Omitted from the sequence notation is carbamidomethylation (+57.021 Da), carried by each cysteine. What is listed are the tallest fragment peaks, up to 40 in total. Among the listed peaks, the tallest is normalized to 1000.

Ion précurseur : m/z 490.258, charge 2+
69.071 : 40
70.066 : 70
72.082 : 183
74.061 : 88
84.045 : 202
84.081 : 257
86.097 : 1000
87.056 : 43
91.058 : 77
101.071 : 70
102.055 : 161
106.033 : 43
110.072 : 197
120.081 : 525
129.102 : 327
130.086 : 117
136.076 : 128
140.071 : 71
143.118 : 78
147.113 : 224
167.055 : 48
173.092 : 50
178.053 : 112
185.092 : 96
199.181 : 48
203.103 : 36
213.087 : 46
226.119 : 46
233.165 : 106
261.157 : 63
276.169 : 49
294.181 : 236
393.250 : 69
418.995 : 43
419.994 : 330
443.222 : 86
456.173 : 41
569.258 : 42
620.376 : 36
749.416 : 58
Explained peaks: immonium V 72.082, immonium T 74.061, immonium E-H2O 84.045, immonium K-NH3 84.081, immonium L/I 86.097, immonium N 87.056, a1 102.055, immonium F 120.081, y1-H2O 129.102, y1-NH3 130.086, y1 147.113, a2 203.103, b2-H2O 213.087, y2-H2O 276.169, y2 294.181, y3 393.250, b4-H2O 456.173, b5-H2O 569.258, y5 620.376, y6 749.416
First choice: ETENLVFK
Posterior probability: 99%
Runners-up: none
Molecular formula: C44H70N10O15 | Monoisotopic mass: 978.5022 Da | Intensity explained: 67% | Cleavages seen: 5 of 7 | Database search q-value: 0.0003 | Protein's organism: Flavobacterium johnsoniae | Precursor neutral mass: 978.501 Da

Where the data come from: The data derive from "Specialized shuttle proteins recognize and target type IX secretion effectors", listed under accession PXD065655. Organism of origin: Flavobacterium johnsoniae. Sample conditions: strain: CJ1827 (streptomycin-resistant derivative of ATCC 17061); material: cell lysate; medium: Casitone Yeast Extract (CYE); extract: anti-GFP co-immunoprecipitation after DSSO cross-linking. Cleavage enzyme: trypsin. Instrument of acquisition: Q Exactive Plus. Note that fragments of known charge are reported as if singly charged.